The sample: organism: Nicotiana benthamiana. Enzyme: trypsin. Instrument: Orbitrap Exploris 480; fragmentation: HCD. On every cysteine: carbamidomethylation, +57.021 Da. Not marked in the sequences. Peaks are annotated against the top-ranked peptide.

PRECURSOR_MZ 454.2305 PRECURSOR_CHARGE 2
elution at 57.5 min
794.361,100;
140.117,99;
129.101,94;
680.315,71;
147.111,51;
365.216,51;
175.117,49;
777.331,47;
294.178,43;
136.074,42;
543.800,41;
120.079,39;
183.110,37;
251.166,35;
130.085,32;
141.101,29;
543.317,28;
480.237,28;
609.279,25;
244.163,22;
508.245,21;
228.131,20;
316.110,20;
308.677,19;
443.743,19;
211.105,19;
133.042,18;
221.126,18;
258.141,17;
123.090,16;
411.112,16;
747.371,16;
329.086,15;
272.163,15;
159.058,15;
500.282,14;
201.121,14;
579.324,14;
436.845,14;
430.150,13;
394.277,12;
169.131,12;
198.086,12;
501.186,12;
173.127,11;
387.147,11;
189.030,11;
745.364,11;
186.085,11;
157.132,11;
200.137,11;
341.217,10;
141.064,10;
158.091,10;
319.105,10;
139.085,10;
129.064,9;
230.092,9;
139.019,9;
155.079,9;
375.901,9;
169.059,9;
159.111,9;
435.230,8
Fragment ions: 147.11 y1, 294.18 y2, 365.22 y3, 480.24 y4, 609.28 y5, 680.32 y6, 794.36 y7, 228.13 b2, 129.10 y1-H2O, 130.09 y1-NH3, 777.33 y7-NH3, 211.11 b2-NH3, 200.14 a2, 316.11 internal AED, 387.15 internal AEDA, 430.15 internal NAED, 120.08 imm(F)
Sequences that fit:
1. INAEDAFK (confidence 0.99)
PTMs: none
Calculated monoisotopic mass: 906.4447 Da
Share of listed intensity explained: 44%
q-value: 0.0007
Measured neutral mass: 906.446 Da